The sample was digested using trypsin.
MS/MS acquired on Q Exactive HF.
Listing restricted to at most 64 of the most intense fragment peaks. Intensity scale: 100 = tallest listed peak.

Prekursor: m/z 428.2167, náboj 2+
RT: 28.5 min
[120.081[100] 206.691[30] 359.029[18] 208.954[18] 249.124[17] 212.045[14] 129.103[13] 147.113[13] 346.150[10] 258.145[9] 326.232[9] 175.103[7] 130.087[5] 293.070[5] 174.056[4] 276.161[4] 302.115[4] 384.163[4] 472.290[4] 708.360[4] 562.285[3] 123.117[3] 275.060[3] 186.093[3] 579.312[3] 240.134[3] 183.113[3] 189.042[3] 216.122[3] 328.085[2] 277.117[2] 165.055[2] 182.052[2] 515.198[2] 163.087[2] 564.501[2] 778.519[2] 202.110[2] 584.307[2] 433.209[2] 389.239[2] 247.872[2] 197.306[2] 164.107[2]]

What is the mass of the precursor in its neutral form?
854.419 Da, found by subtracting 1.00728 from the m/z and multiplying the difference by 2.

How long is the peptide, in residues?
7 amino acid residues.

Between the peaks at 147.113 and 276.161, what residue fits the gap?
The distance between the peaks is 129.048, which fits the residue mass of glutamate (E), 129.043.

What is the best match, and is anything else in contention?
FFDGLEK (prob. 95%)

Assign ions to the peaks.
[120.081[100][imm F] 206.691[30][unknown] 359.029[18][unknown] 208.954[18][unknown] 249.124[17][unknown] 212.045[14][unknown] 129.103[13][y1-H2O] 147.113[13][y1] 346.150[10][unknown] 258.145[9][y2-H2O] 326.232[9][unknown] 175.103[7][unknown] 130.087[5][y1-NH3] 293.070[5][unknown] 174.056[4][unknown] 276.161[4][y2] 302.115[4][unknown] 384.163[4][unknown] 472.290[4][unknown] 708.360[4][y6] 562.285[3][unknown] 123.117[3][unknown] 275.060[3][unknown] 186.093[3][unknown] 579.312[3][unknown] 240.134[3][unknown] 183.113[3][unknown] 189.042[3][unknown] 216.122[3][unknown] 328.085[2][unknown] 277.117[2][unknown] 165.055[2][unknown] 182.052[2][unknown] 515.198[2][unknown] 163.087[2][unknown] 564.501[2][unknown] 778.519[2][unknown] 202.110[2][unknown] 584.307[2][unknown] 433.209[2][internal FDGL] 389.239[2][y3] 247.872[2][unknown] 197.306[2][unknown] 164.107[2][unknown]]

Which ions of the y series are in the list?
y1, y2, y3 and y6.